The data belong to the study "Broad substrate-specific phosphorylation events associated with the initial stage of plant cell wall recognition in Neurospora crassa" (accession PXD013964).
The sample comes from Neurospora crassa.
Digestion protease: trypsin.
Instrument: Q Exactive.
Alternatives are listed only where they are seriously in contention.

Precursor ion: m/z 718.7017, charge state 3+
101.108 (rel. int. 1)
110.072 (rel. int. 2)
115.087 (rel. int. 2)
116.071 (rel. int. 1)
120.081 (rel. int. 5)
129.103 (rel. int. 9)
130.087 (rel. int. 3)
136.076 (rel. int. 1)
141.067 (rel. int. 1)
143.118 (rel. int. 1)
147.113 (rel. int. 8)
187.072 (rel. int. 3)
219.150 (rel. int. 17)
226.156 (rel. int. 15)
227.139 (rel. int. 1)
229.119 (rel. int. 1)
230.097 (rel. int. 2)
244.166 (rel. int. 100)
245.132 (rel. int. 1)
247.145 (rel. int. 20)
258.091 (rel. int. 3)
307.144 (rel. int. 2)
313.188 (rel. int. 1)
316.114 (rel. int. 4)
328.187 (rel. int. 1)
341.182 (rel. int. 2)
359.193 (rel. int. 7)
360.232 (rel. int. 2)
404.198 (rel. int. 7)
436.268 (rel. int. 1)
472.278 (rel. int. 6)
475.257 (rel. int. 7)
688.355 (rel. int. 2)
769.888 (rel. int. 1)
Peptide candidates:
* ADEVLTHDRIPQYIVPC[Carbamidomethyl]K: probable, 90%
Mods: carbamidomethylation on C17
Precursor error: -4.9 ppm
Explained intensity: 18%
Cleavages seen: 7 of 17
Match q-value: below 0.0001
Neutral mass: 2153.083 Da
Order not shown by the fragments: A1-D2, V4-Q12, I14-V15
Identified fragments:
| m/z | ion |
|---|---|
| 129.103 | y1-18 |
| 147.113 | y1 |
| 404.198 | y3 |
| 316.114 | b3 |
| 187.072 | b2 |
| 130.087 | y1-17 |
| 307.144 | y2 |
| 688.355 | b12(2+) |
| 110.072 | H immonium |
| 101.108 | K immonium |
| 136.076 | Y immonium |
| 769.888 | b13(2+) |